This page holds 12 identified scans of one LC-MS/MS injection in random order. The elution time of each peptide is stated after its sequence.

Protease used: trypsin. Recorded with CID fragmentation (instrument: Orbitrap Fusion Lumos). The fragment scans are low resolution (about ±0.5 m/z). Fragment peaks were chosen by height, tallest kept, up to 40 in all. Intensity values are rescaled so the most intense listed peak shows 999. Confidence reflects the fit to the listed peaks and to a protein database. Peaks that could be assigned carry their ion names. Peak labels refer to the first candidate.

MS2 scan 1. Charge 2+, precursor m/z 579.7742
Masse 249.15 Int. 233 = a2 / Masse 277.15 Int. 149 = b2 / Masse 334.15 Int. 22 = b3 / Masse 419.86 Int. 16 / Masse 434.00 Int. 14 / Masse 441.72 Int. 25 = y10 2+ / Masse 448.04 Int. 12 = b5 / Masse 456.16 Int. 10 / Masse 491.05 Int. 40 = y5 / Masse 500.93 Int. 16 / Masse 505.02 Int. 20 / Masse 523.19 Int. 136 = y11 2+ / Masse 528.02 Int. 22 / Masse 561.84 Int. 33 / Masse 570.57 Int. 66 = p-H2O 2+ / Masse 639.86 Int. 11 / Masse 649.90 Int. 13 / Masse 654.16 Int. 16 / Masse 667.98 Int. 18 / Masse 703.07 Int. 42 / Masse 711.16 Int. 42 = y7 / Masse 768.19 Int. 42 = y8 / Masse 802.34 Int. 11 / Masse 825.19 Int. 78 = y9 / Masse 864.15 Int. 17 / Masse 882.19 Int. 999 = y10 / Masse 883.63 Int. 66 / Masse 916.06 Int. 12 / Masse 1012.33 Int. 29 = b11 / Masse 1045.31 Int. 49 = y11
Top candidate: LYGGGGYGGTEK (99%)
tR = 10.2 min

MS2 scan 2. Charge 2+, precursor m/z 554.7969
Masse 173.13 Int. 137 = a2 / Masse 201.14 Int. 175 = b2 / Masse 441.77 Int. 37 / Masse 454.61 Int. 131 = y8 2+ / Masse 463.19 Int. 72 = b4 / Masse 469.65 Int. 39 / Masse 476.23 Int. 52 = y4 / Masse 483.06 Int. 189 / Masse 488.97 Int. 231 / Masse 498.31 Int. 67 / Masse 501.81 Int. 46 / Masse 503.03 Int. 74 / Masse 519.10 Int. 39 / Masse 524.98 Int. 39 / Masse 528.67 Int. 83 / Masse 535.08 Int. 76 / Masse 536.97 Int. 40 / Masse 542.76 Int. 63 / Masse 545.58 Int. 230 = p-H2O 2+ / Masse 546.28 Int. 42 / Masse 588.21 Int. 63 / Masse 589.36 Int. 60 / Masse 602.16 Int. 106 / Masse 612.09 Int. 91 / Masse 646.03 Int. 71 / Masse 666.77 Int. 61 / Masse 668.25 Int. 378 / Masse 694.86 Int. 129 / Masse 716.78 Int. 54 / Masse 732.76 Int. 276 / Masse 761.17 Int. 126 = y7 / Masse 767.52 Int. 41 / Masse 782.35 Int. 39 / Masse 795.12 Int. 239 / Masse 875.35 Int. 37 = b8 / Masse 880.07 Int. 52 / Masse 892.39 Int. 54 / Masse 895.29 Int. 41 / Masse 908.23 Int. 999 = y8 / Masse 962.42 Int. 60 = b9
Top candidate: SIFDGLEISK (98%)
tR = 74.7 min

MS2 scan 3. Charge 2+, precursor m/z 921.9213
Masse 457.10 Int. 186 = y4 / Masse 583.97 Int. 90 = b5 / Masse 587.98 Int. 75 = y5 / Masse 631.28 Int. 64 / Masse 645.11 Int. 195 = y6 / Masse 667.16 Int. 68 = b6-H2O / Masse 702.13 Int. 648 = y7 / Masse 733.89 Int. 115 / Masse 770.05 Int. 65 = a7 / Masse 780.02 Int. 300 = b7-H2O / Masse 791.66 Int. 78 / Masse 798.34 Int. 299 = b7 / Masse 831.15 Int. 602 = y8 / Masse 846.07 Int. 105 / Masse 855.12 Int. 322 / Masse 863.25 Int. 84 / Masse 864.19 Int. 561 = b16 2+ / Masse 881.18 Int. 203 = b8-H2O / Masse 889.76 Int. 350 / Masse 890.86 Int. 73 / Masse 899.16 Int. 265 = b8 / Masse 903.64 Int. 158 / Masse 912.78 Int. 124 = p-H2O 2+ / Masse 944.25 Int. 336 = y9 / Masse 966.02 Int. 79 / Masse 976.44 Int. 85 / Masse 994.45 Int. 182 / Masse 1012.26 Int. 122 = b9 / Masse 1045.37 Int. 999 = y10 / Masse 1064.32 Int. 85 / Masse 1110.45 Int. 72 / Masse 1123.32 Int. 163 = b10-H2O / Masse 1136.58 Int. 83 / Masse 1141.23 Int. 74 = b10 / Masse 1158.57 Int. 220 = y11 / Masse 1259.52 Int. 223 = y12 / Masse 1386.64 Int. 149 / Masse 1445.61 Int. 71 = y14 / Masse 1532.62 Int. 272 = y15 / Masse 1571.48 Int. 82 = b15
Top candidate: YM(+15.99)SGETITLEGGMGQRP (99%)
tR = 48.1 min

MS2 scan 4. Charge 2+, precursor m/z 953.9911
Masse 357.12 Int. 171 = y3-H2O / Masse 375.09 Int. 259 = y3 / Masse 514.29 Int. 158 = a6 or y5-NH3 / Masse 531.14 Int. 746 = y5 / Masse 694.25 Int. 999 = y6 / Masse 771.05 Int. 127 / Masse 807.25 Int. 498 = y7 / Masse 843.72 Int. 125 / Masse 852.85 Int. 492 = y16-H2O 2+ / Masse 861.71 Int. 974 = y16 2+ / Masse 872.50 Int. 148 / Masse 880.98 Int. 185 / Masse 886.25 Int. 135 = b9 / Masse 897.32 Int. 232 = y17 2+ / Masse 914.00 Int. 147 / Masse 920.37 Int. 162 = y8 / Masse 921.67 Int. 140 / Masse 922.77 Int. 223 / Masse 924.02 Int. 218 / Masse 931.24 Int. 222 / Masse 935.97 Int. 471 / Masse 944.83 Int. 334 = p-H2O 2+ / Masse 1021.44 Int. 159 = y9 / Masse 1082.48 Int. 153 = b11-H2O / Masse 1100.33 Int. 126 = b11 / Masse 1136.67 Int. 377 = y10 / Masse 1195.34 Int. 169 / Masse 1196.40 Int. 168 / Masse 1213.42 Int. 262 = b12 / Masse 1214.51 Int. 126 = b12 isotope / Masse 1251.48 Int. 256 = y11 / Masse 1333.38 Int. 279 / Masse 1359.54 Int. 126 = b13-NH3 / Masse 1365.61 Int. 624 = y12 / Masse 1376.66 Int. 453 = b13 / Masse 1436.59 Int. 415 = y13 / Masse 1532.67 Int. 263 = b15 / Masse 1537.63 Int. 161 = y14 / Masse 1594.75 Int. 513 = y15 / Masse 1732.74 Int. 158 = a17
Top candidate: IAQGTANDDTLLYGVEVK (99%)
tR = 69.6 min

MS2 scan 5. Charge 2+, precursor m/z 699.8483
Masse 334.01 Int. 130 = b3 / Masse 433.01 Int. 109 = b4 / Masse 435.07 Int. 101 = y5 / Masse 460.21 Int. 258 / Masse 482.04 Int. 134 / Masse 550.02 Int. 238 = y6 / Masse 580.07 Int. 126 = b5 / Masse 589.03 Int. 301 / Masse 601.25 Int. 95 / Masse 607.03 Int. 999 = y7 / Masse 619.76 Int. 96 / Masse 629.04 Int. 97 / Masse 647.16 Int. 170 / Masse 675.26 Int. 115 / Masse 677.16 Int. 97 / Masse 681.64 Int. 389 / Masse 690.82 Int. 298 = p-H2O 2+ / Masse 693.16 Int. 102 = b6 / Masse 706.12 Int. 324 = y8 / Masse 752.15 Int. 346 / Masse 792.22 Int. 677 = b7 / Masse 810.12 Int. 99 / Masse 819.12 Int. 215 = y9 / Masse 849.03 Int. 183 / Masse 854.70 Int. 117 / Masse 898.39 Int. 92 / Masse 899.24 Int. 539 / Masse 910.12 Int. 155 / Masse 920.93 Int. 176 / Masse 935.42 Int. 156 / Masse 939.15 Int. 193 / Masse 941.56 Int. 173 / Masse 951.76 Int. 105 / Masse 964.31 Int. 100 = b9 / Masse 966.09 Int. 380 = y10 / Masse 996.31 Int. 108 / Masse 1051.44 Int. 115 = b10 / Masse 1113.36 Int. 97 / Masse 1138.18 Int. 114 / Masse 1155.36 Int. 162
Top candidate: GEFVFIVGDSGSGK (99%)
tR = 70.4 min

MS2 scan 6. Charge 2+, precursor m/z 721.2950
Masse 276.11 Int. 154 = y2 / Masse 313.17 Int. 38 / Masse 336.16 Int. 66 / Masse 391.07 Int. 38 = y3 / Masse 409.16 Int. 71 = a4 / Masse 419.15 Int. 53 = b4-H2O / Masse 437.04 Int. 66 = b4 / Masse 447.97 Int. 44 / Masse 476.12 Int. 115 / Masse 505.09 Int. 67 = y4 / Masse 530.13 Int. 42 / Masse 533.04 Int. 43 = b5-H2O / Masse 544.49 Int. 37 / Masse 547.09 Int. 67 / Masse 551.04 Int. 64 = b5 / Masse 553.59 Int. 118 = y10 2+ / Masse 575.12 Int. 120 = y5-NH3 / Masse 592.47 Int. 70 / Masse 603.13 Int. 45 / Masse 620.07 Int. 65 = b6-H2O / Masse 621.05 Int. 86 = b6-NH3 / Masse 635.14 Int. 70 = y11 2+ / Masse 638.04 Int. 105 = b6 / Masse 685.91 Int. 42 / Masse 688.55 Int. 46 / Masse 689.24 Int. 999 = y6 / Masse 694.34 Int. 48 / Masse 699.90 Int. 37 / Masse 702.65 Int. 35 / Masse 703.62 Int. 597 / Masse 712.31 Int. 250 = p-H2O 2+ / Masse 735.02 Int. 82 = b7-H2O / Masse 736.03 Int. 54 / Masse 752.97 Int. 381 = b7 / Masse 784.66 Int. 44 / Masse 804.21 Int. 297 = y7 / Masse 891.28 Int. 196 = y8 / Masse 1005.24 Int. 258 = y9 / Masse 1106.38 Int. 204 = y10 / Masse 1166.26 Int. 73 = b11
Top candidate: DGYTNSDPSNDTR (99%)
tR = 8.8 min

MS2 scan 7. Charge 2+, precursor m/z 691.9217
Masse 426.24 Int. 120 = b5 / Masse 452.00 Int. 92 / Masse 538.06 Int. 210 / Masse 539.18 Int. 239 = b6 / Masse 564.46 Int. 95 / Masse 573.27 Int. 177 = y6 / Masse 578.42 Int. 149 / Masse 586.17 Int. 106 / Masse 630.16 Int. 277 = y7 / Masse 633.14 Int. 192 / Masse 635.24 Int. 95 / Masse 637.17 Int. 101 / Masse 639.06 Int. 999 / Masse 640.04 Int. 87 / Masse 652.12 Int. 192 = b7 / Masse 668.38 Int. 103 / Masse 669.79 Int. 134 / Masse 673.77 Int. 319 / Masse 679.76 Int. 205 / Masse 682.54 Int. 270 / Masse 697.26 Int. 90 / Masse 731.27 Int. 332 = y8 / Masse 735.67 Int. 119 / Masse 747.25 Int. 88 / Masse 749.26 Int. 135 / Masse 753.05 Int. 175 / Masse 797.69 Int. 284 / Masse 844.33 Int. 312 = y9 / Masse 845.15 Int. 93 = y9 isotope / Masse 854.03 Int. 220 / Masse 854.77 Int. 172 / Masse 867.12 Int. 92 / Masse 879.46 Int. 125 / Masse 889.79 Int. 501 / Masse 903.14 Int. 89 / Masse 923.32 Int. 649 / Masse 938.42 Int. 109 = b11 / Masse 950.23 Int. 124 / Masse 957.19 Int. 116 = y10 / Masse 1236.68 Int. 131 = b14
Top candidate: LLAGAIITGGAANLK (99%)
tR = 74.4 min

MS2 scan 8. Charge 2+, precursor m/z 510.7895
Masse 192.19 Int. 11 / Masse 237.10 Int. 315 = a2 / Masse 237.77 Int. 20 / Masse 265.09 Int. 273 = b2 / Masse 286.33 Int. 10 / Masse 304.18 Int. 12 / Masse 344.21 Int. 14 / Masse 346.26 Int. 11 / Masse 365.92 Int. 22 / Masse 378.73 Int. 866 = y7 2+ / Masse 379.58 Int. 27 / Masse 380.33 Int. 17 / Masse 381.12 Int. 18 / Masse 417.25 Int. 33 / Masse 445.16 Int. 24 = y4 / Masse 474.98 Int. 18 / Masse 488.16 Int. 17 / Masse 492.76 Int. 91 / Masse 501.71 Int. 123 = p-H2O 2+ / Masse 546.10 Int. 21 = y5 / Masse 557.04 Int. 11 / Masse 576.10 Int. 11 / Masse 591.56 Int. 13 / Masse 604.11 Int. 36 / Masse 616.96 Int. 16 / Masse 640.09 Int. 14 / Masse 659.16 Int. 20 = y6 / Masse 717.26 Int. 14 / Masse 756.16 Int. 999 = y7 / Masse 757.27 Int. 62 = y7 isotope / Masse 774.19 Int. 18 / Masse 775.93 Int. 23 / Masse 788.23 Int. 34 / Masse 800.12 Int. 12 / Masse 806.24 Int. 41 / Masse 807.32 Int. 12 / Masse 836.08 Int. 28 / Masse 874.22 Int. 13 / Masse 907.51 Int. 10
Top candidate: TYPLTVAQK (99%)
tR = 21.0 min

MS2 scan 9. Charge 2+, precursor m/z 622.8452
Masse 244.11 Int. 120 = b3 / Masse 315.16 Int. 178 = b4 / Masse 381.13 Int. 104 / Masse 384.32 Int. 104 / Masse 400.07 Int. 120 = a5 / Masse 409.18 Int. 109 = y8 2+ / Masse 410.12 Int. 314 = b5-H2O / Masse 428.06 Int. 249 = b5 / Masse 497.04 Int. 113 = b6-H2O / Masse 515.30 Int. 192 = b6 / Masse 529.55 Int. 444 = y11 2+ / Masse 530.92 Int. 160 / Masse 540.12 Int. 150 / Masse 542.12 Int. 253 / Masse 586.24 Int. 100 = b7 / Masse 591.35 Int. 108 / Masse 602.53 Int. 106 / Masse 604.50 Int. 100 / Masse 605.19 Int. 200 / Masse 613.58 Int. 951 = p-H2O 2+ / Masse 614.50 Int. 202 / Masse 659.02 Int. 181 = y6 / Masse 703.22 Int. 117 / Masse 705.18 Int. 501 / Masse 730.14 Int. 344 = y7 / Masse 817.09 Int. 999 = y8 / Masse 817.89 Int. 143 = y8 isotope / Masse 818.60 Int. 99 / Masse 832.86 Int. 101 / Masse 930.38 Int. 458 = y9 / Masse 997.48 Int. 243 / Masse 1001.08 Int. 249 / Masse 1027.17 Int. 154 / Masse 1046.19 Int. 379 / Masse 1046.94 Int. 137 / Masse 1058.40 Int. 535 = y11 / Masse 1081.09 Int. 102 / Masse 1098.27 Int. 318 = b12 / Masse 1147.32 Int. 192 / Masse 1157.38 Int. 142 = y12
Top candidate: SVGALSADINGLK (99%)
tR = 54.2 min

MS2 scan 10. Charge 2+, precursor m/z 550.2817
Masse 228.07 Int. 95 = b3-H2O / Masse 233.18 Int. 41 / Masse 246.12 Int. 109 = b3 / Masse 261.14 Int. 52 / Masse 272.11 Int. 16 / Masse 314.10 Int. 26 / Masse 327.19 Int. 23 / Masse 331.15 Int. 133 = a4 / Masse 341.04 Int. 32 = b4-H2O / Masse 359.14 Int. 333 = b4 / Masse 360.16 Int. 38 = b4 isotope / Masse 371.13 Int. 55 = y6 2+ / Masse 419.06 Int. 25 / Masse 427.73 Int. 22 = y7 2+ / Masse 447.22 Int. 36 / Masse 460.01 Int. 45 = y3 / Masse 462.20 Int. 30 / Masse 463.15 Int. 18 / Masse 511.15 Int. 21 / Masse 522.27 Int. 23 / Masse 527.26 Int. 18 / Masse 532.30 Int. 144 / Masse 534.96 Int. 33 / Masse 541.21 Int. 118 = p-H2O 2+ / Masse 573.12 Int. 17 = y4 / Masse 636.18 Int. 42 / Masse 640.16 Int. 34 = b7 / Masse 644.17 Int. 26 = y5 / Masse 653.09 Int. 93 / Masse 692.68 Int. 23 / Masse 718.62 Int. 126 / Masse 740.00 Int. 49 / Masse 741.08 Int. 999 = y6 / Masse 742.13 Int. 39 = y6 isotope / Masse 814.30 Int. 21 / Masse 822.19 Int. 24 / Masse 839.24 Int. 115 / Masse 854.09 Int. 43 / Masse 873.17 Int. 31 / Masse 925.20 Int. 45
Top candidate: SSALPAIC(+125.05)GR (99%)
tR = 50.2 min

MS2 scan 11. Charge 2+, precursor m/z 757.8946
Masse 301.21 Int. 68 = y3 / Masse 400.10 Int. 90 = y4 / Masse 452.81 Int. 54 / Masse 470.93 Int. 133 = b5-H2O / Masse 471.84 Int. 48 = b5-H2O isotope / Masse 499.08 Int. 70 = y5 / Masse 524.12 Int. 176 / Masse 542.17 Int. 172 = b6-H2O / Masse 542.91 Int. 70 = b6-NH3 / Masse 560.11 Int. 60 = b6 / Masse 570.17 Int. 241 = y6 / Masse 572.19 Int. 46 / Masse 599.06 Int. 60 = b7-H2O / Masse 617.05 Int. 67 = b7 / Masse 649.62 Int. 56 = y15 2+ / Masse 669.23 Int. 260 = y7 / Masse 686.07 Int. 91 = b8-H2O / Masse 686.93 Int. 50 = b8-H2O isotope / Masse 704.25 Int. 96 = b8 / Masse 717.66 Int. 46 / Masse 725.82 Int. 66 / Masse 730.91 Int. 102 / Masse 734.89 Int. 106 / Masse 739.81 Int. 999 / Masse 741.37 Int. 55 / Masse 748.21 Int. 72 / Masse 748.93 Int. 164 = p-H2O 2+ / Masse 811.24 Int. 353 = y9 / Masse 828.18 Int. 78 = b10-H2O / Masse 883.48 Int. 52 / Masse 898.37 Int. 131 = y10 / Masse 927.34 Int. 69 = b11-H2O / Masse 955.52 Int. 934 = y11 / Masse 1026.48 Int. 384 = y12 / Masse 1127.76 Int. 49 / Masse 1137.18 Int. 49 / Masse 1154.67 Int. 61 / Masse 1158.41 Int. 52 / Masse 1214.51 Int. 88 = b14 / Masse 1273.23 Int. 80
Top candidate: ESGNTAGSAAVAVVGPK (99%)
tR = 26.1 min

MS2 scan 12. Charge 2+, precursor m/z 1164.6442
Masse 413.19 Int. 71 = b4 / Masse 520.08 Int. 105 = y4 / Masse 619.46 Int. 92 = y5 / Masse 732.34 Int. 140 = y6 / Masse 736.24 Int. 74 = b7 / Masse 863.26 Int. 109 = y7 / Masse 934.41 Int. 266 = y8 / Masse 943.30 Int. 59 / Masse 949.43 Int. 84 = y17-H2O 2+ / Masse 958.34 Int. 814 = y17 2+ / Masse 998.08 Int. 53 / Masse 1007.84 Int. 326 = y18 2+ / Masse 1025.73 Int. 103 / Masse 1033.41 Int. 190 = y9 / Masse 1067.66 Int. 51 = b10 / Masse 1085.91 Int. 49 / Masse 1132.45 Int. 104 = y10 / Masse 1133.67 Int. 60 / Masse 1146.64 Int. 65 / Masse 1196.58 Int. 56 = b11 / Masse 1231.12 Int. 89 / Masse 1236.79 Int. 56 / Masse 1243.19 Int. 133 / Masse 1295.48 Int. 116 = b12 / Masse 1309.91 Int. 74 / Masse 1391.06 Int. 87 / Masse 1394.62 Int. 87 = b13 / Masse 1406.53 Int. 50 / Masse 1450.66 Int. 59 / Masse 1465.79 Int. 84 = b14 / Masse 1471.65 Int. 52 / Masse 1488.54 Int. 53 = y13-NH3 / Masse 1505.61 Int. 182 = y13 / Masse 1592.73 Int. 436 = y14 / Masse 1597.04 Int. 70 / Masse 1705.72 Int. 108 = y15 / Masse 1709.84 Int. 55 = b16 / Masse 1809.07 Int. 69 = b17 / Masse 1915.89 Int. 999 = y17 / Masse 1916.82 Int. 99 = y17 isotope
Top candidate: TLVVPLLSDEEVVAMLVELMK (99%)
tR = 111.6 min